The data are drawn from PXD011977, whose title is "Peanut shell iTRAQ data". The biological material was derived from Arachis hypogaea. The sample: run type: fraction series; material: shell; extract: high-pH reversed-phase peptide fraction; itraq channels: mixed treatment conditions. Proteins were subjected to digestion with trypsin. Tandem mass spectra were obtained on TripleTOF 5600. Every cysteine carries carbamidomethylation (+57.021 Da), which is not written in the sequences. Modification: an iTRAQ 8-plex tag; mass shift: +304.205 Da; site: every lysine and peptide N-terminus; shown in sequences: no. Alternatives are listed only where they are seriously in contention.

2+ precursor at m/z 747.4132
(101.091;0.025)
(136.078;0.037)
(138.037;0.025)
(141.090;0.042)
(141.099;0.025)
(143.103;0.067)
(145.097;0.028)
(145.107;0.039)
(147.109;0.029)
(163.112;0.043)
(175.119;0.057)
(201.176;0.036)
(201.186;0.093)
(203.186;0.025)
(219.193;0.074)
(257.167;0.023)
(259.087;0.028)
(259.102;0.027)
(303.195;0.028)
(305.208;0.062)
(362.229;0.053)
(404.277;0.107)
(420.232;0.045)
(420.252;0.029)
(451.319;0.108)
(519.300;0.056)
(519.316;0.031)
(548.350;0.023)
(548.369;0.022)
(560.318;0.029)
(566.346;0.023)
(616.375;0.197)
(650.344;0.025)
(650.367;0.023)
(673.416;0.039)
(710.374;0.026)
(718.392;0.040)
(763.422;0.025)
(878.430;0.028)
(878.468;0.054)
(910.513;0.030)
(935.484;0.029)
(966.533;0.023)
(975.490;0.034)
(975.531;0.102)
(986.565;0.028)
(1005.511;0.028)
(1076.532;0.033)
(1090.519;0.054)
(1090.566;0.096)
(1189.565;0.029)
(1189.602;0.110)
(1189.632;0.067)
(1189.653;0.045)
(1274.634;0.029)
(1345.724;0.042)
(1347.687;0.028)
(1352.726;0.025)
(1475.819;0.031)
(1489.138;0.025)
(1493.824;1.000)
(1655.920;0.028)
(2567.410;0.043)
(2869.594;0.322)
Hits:
* VDMLDGVSVVR (prob. 99%)
Modifications: only the fixed ones; Monoisotopic mass: 1492.8226 Da; Explained intensity: 43%; Backbone bonds with an ion: 7 of 10; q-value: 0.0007; From protein: Large ribosomal subunit protein uL6 alpha-beta domain-containing protein (Ahy_B04g069768, A0A444ZDI4); Protein positions: 128-138; Species: Arachis hypogaea; Precursor neutral mass: 1492.812 Da; Residues the ladder does not order: V7-V10
Peak assignments:
m/z 1493.824: precursor+
m/z 616.375: y6+
m/z 404.277: b1+
m/z 975.531: y9+
m/z 1090.566: y10+
m/z 175.119: y1+
m/z 519.300: b2+
m/z 878.468: b5+
m/z 935.484: b6+
m/z 763.422: b4+
m/z 650.344: b3+